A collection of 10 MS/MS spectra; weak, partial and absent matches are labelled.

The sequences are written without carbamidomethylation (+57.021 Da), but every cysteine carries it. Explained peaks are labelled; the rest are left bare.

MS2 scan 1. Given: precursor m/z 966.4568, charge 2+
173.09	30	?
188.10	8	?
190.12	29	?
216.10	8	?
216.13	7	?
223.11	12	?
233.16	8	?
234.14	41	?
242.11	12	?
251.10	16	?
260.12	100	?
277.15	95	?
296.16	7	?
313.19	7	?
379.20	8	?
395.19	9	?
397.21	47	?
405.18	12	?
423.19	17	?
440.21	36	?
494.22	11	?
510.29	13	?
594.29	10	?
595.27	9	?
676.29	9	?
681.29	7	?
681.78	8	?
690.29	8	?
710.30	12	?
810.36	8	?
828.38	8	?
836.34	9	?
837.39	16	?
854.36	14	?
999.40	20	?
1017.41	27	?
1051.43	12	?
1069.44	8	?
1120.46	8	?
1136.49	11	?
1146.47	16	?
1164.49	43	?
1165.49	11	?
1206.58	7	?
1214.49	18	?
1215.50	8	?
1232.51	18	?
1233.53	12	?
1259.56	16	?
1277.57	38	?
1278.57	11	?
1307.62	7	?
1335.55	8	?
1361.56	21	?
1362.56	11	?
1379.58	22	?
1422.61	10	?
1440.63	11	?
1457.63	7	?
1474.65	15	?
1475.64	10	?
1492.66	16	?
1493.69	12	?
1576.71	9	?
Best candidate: unassigned

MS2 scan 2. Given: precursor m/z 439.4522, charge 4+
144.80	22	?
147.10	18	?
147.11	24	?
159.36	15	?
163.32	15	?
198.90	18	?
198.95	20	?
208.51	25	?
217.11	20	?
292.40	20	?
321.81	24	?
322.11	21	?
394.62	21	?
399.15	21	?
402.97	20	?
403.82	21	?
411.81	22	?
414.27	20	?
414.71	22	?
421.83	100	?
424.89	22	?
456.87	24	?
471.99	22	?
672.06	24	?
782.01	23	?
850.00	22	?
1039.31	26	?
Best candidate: no peptide assigned

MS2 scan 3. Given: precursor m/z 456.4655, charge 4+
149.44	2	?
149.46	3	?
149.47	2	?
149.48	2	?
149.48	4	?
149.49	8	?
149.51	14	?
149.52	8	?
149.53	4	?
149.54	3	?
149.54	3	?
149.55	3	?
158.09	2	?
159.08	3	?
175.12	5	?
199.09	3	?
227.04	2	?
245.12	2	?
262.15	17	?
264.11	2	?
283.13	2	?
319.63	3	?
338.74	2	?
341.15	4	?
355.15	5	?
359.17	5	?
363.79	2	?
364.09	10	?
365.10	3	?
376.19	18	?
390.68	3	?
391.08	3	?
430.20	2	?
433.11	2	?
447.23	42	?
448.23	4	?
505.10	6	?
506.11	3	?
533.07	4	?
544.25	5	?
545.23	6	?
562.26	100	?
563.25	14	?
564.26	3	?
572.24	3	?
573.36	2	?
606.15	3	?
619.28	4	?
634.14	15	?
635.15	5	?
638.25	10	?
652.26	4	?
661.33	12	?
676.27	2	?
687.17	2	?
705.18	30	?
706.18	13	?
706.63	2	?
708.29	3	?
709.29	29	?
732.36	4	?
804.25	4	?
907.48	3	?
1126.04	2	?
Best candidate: unidentified

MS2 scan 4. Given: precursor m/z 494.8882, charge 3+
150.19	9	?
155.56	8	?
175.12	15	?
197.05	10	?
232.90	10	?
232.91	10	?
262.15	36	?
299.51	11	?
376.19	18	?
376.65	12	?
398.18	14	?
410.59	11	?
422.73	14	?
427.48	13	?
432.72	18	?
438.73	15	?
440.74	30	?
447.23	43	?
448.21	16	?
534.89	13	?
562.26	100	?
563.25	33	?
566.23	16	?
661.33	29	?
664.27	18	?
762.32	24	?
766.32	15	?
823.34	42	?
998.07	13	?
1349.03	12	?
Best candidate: none found

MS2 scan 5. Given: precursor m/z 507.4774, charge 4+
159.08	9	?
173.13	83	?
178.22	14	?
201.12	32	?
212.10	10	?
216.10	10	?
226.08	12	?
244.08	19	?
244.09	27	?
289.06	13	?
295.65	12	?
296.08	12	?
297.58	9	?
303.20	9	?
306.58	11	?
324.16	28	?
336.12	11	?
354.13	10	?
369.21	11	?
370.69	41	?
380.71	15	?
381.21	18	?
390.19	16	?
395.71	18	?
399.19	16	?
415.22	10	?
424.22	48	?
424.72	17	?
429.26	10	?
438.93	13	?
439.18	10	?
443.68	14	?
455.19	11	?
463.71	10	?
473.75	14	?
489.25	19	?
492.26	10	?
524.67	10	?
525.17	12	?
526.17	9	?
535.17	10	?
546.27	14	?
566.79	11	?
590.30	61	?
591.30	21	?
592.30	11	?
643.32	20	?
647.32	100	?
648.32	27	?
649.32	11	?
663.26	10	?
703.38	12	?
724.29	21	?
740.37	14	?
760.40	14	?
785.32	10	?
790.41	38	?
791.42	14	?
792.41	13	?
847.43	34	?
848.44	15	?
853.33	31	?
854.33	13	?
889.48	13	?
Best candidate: unknown

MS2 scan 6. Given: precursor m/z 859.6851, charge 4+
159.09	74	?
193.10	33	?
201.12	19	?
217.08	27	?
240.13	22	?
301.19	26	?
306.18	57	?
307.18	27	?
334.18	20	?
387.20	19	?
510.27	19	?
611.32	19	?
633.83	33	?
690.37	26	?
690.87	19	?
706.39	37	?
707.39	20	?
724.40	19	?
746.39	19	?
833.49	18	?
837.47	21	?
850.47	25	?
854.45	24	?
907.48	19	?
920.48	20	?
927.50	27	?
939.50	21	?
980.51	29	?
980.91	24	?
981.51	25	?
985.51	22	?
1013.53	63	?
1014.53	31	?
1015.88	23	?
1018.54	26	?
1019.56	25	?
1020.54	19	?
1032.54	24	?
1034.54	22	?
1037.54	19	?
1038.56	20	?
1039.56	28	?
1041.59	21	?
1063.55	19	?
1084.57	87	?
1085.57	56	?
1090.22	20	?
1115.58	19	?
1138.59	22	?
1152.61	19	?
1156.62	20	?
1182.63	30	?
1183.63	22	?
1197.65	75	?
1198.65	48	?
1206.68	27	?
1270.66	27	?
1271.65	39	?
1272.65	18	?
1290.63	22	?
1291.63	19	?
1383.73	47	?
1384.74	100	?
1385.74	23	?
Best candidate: not identified

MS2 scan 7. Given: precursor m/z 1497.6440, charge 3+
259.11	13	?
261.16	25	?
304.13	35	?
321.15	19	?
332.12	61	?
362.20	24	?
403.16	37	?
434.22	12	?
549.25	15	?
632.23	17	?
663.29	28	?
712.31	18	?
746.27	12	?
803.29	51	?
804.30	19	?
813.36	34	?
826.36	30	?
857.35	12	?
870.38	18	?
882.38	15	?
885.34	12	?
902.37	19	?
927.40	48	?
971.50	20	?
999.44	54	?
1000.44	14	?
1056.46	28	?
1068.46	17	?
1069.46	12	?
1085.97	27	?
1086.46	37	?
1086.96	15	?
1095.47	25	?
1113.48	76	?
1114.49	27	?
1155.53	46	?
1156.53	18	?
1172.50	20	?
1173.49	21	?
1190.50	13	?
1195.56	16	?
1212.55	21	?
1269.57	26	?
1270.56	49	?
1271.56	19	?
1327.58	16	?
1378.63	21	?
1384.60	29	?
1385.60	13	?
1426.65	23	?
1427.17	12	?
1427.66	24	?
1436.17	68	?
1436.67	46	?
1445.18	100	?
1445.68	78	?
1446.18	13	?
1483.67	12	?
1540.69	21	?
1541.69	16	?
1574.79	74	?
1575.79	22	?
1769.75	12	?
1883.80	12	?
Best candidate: unknown

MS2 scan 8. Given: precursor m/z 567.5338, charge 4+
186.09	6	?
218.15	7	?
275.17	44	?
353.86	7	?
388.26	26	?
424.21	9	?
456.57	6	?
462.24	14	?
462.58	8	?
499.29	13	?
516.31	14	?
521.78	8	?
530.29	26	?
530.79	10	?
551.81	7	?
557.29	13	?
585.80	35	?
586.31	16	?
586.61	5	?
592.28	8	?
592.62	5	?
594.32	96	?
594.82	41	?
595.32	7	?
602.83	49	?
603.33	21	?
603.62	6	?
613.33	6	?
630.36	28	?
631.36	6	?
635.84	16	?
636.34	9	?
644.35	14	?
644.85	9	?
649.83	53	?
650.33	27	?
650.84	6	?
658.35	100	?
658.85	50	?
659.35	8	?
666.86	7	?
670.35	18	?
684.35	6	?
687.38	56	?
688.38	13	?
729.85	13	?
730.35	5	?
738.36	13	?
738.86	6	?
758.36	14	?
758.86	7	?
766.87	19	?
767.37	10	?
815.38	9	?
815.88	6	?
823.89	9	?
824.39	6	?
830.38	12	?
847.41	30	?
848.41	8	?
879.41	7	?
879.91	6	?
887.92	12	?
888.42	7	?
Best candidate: no reliable match

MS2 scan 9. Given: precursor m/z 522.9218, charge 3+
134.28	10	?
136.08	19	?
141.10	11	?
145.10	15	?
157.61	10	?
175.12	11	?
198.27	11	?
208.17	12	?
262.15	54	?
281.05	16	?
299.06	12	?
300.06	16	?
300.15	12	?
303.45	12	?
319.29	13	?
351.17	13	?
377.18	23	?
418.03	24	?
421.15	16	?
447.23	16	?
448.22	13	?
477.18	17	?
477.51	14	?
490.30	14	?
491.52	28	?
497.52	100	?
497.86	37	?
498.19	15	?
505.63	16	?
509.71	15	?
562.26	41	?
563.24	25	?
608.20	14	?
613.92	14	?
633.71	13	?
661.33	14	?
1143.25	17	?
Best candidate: no reliable match

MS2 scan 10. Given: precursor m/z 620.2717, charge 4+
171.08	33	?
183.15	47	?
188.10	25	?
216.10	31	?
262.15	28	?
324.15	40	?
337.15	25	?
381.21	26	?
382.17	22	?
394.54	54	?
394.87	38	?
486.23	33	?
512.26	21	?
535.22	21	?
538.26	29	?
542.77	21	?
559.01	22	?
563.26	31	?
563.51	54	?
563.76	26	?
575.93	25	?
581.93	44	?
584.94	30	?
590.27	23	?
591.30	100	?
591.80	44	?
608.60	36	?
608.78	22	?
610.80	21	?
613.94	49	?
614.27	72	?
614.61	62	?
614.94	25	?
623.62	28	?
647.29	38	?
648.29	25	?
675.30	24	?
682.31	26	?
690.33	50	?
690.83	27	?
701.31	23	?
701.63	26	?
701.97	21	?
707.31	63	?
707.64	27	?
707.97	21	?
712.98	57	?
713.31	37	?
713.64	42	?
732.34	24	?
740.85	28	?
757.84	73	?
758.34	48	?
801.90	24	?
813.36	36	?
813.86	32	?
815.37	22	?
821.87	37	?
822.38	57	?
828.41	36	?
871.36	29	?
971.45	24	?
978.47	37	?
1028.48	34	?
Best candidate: unidentified

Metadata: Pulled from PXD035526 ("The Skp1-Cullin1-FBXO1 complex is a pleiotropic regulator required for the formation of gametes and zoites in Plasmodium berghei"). The sample comes from Plasmodium berghei anka. Fragment m/z values are accurate only to about 0.5.